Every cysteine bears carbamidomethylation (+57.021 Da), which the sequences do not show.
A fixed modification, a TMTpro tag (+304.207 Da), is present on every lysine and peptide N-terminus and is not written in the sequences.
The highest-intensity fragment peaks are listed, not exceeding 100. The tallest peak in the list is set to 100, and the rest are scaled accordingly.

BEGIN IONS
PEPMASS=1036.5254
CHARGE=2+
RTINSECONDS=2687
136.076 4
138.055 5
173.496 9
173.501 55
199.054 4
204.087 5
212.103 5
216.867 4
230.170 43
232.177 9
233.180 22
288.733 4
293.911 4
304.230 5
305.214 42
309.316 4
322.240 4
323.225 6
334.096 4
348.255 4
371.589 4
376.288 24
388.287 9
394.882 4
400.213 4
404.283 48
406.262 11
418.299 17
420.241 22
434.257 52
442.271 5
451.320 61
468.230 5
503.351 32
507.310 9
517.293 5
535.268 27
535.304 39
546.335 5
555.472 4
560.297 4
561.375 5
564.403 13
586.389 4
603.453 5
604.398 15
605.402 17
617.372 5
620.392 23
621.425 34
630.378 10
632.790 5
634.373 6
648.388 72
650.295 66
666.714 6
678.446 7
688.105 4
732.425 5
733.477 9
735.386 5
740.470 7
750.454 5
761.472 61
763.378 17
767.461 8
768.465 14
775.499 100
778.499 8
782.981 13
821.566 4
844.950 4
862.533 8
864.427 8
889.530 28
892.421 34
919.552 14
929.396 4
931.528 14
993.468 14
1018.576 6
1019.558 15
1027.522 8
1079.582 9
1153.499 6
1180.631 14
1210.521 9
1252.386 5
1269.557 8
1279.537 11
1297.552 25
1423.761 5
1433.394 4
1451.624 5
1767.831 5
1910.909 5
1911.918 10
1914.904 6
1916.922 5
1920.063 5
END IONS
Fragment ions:
- y1 +K, 451.320
- y2 +L, 564.403
- y3 +G, 621.425
- y4 +G, 678.446
- y5 +P, 775.499
- y6 +S, 862.533
- y7 +G, 919.552
- y8 +C, 1079.582
- y9 +T, 1180.631
- b1 +D, 420.241
- b2 +D, 535.268
- b3 +D, 650.295
- b4 +L, 763.378
- b5 +E, 892.421
- b6 +T, 993.468
- b7 +C, 1153.499
- b8 +G, 1210.521
- b9 +S, 1297.552
- b11 +PG, 1451.624
- y3-17, 604.398
- b9-18, 1279.537
- a4, 735.386
- a5, 864.427
- a9, 1269.557
- p-18^2, 1027.522
- int(PGG), 212.103
- intact tag, 305.214
Putative peptide: DDDLETCGSPGGLK (very strong)
Mods: only the fixed ones; Precursor error: -1.3 ppm; Explained intensity: 40%; Bond coverage: 13 of 13; Protein's organism: Rattus norvegicus; Precursor neutral mass: 2071.036 Da; Residues the ladder does not order: none

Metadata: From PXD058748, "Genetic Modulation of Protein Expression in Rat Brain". Sample from Rattus norvegicus. Sample details: material: whole brain. Digestion enzyme: trypsin. The spectra come from Orbitrap Fusion, and fragmentation was by HCD.